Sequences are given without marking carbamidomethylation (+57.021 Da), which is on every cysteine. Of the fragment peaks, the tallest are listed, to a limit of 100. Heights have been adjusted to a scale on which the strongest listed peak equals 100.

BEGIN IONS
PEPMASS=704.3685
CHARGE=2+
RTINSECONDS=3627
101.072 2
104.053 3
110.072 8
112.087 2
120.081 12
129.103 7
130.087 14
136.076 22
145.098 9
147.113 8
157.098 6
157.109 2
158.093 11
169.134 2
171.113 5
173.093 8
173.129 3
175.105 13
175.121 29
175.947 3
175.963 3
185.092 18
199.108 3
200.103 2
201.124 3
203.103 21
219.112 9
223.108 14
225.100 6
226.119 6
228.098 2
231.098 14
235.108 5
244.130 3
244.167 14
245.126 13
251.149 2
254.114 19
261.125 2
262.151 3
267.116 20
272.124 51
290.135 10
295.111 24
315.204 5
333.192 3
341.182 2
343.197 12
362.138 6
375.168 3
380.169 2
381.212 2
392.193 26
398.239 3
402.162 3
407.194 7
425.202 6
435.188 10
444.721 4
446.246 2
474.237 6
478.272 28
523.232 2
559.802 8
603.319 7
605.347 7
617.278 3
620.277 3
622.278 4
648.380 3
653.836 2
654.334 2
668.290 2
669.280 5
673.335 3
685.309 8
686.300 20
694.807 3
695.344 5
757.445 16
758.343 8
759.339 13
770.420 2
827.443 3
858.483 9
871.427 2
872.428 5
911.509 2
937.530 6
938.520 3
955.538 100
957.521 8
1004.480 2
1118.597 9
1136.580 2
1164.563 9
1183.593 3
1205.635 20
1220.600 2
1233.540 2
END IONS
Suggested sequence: TTSYPTPRPYPK
Estimated probability: 0.99
Modifications: none
Monoisotopic mass: 1406.7194 Da
Intensity explained: 48%
Bonds covered: 8 of 11
Species: Homo sapiens
Stretches of unproven order: P7-Y10
Peak identities: 112.087 -> immonium R-NH3; 129.103 -> y1-H2O; 130.087 -> y1-NH3; 136.076 -> immonium Y; 147.113 -> y1; 171.113 -> internal-PT-CO; 175.105 -> a2; 185.092 -> b2-H2O; 199.108 -> internal-PT; 203.103 -> b2; 244.167 -> y2; 261.125 -> internal-YP; 272.124 -> b3-H2O; 290.135 -> b3; 435.188 -> b4-H2O; 478.272 -> y8²⁺; 559.802 -> y9²⁺; 603.319 -> y10²⁺; 653.836 -> y11²⁺; 654.334 -> y11²⁺ 13C; 757.445 -> y6; 858.483 -> y7; 937.530 -> y8-H2O; 938.520 -> y8-NH3; 955.538 -> y8; 1118.597 -> y9; 1136.580 -> a10; 1164.563 -> b10; 1205.635 -> y10

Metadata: Sample: Homo sapiens. The sample: material: cell line; strain: IGROV1. The proteins underwent trypsin digestion. Which fragmentation method? HCD.